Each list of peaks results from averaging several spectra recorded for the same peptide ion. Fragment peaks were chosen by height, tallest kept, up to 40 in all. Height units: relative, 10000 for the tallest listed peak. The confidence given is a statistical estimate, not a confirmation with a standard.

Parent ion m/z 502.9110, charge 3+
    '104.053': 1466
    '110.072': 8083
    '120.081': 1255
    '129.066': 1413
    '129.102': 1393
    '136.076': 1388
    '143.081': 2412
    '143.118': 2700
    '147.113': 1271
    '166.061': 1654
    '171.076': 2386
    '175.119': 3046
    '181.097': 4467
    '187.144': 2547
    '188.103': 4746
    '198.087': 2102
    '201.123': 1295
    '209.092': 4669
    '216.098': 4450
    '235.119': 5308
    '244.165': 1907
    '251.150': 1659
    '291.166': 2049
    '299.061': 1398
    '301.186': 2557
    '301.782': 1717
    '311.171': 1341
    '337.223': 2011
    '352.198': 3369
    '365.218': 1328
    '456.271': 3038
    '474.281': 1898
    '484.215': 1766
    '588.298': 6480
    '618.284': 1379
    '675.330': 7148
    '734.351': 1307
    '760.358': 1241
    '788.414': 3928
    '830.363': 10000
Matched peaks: {"830.363": "y7", "110.072": "imm H", "209.092": "b2-H2O", "352.198": "TIH internal", "175.119": "y1", "484.215": "y8^2+", "618.284": "y5"}
Proposed peptide: EPVTIHPDDAQER (high)
Modified residues: none
Explained intensity: 28%
Backbone bonds with an ion: 4 of 12
Protein's organism: Escherichia coli
Order taken from the database: E1-I5, P7-D8, D9-E12

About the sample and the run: organism=Escherichia coli. The fragments were produced by HCD.